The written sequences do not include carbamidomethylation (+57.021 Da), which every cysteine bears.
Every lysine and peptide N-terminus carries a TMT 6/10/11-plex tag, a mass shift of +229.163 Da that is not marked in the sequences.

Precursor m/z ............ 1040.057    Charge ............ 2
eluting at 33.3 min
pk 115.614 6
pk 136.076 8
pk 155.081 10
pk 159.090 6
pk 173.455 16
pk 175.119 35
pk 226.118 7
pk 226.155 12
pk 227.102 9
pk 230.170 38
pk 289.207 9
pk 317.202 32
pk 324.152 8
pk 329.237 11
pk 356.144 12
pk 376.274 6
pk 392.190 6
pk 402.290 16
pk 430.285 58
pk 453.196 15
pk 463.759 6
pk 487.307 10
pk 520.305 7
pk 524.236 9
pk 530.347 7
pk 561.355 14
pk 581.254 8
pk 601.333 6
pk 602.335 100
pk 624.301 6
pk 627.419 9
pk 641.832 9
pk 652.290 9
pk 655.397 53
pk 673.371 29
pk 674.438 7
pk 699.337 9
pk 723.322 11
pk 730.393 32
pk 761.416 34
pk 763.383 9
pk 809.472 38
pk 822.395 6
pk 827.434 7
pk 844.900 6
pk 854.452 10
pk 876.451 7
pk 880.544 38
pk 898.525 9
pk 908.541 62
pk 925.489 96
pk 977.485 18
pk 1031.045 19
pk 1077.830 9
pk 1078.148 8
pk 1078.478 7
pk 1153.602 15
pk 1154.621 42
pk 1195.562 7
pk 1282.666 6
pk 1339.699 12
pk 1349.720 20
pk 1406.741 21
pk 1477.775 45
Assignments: y1+ +R = 175.119; y8+ = 854.452; y9+ +A = 925.489; y11+ +ID = 1153.602; y13+ +PV = 1349.720; y14+ +G = 1406.741; y15+ +A = 1477.775; b1+ +S = 317.202; b2+ +I = 430.285; b3+ +G = 487.307; b4+ +D = 602.335; b5+ +A = 673.371; b6+ +G = 730.393; b10+ = 1154.621; b13+ +AGG = 1339.699; y3-NH3+ = 392.190; a1+ = 289.207; a2+ = 402.290; parent-H2O++ = 1031.045; internal GP = 155.081; internal AGP = 226.118; immonium Y = 136.076; intact tag = 230.170
Peptide candidates:
#1 SIGDAGPVIDAGGIFAYAR (0.99)
Mods: only the fixed ones | Elemental formula: C91[13C]4H148N23[15N]O28 | Calculated monoisotopic mass: 2078.0999 Da | Bond coverage: 11 of 18 | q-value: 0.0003 | Observed mass: 2078.099 Da | Residues whose order the peaks leave open: P7-V8, I9-D10, I14-A18

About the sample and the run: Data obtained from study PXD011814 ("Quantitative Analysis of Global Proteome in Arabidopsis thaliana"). Sampled organism(s): Arabidopsis thaliana. Sample details: material: seedling. Peptides were produced with trypsin as the protease. Spectra were recorded on Q Exactive using HCD fragmentation.